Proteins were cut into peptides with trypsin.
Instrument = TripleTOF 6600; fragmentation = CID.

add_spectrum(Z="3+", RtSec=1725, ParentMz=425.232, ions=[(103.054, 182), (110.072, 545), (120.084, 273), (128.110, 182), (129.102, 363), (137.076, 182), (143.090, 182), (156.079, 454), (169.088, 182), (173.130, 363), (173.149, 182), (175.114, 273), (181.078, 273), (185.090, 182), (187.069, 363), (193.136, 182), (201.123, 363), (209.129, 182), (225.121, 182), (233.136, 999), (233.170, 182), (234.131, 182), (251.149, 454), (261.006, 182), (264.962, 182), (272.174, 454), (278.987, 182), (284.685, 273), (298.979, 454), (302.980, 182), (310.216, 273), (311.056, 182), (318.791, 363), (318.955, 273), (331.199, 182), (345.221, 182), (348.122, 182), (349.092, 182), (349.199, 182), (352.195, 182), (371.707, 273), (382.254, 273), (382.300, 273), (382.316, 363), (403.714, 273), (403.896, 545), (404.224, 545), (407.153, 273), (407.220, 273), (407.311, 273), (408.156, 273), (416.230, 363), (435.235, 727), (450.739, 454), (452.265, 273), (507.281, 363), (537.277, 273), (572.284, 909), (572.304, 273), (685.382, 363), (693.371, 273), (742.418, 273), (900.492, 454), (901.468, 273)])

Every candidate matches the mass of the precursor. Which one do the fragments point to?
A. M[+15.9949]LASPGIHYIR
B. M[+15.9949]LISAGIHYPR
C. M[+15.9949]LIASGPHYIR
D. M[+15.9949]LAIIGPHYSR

B
Matched b and y ion counts: 1 for A, 8 for B, 4 for C and 1 for D.

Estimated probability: 99%
Peaks accounted for: 233.14 a2+, 572.28 y4+, 435.24 y3+, 110.07 immonium H, 403.90 prec-CH4SO+++, 272.17 y2+, 450.74 y8++, 507.28 y9++, 685.38 y5+, 310.22 b3-CH4SO+, 371.71 y6++, 407.22 y7++